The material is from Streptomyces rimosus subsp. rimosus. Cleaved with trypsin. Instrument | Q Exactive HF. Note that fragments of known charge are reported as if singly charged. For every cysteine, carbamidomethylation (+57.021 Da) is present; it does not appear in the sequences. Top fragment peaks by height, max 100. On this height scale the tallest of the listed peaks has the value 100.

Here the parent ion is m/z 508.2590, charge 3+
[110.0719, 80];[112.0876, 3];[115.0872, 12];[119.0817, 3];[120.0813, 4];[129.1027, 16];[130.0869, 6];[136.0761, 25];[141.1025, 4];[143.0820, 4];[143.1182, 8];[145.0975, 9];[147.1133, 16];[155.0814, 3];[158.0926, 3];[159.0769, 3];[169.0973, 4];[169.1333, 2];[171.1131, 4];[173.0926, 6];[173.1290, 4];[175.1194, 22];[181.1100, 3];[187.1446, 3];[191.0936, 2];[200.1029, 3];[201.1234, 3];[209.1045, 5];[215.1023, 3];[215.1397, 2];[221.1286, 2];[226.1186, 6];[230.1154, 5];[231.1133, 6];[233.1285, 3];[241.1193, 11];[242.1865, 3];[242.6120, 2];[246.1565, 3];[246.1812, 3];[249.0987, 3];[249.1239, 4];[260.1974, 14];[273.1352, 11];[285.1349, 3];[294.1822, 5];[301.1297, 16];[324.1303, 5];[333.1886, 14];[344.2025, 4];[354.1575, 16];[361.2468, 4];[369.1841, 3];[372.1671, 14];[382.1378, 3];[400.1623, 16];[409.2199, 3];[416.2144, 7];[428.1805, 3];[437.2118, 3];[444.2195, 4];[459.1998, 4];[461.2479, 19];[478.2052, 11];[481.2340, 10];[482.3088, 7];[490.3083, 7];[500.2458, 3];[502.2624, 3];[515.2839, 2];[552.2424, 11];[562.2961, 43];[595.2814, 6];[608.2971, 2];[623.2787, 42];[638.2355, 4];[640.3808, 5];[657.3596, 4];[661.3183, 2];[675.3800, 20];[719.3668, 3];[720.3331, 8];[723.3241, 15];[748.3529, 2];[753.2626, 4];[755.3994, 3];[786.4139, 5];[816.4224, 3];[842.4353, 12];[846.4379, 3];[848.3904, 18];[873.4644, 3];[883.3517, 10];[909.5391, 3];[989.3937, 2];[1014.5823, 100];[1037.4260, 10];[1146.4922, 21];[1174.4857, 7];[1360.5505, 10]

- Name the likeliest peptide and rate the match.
  AVEHDAPQITQASR, firm, 99%

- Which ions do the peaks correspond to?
  - imm(H), 110.0719
- y5, 562.2961
- b6, 623.2787
- y1, 175.1194
- y6, 675.3800
- y4, 461.2479
- b8, 848.3904
- y3, 333.1886
- b5, 552.2424
- y5-17^2+, 273.1352
- b7, 720.3331
- a2, 143.1182
- a6, 595.2814
- int(HDA), 324.1303
- y7-17, 786.4139
- b2, 171.1131
- y4-17, 444.2195
- a4, 409.2199
- y1-17, 158.0926
- b4, 437.2118
- imm(R-17), 112.0876
- int(EHD), 382.1378

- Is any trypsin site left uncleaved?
  It has none.

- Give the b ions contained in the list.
  b2, b4, b5, b6, b7 and b8.

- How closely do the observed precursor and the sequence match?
  With a calculated m/z of 508.2585, the error comes to +1.1 ppm.

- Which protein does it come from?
  asparagine synthase (glutamine-hydrolyzing) (asnO5, A0ABY3ZD70), residues 578 to 591.